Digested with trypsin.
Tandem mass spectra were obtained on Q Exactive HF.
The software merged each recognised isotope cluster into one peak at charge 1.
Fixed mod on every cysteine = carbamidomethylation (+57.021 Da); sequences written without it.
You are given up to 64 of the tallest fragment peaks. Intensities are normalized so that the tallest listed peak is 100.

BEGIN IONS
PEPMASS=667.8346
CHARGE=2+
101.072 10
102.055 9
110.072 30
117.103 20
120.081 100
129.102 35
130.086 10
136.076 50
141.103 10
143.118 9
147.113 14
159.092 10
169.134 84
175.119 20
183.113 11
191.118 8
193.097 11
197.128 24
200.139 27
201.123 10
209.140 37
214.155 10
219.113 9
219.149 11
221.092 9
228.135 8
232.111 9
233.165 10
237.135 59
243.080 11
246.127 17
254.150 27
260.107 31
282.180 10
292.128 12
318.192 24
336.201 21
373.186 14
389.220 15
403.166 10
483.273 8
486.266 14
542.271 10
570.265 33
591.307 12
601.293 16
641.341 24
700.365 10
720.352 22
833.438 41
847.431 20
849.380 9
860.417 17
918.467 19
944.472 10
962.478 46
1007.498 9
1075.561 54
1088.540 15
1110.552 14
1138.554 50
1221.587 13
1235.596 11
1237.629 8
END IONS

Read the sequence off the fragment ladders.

Precursor m/z 667.8346 at 2+ works out to 1333.655 Da neutral mass.

From the C-terminus, the y series, with water plus one proton (19.018) as its origin:
y1 175.119: +156.101 = R
y 591.307: +416.188 = unidentified residues
y 720.352: +129.045 = E
y 833.438: +113.086 = L/I
y 962.478: +129.040 = E
y 1075.561: +113.083 = L/I
y 1235.596: +160.035 = C(+57.02)
From the last y ion up to MH+: 99.07 = V

In the b series, reading runs from the N-terminus and begins at a proton (1.007):
b2 260.107: +259.100 = possibly C(+57.02) + V, or M + Q
b3 373.186: +113.079 = L/I
b 944.472: +571.286 = unidentified residues
Delta (MH+ - H2O - last b): 372.18 = unidentified residues

b 944.472 plus y 591.307 differs from the neutral mass plus two protons by 200.11 = possibly L/I + S, or T + V
b 944.472 plus y 175.119 differs from the neutral mass plus two protons by 216.08 = possibly D + T, or E + S

Sequence with mass gaps: VCLELE[200.11][216.08]R. Mass does not tell L from I, so L stands for either.

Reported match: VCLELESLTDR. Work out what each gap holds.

200.11 = SL (calculated 200.116)
216.08 = TD (calculated 216.075)
The peptide's calculated mass is 1333.655 Da.

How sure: confident, 99%
Fragment matches:
102.055: immonium E
175.119: y_1
232.111: a_2
260.107: b_2
373.186: b_3
403.166: int CLE
486.266: y_4-H2O
591.307: y_5
720.352: y_6
833.438: y_7
944.472: b_8
962.478: y_8
1075.561: y_9
1235.596: y_10